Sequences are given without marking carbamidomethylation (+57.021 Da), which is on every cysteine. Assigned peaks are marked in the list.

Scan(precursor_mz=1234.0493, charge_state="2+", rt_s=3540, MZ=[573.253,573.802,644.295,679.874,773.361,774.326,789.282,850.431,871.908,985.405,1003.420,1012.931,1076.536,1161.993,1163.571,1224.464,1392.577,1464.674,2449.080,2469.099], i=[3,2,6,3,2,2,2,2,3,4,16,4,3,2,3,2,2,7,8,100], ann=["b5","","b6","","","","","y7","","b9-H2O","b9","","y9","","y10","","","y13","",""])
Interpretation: LTDDQAETEPGM(ox)SPENLAEFEK (confidence 0.90)
Modified residues: oxidation on M12
Elemental formula: C103H159N25O43S
Calculated mass: 2466.0744 Da
Share of listed intensity explained: 25%
Backbone bonds with an ion: 6 of 21
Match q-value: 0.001
From protein: Uncharacterized protein (A0A6M4B9T0)
Measured neutral mass: 2466.084 Da

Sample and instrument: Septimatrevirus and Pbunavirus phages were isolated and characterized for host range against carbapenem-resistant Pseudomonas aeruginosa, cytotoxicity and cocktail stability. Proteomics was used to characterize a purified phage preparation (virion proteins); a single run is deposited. Proteins were proteolysed with trypsin. Acquisition was done on timsTOF HT.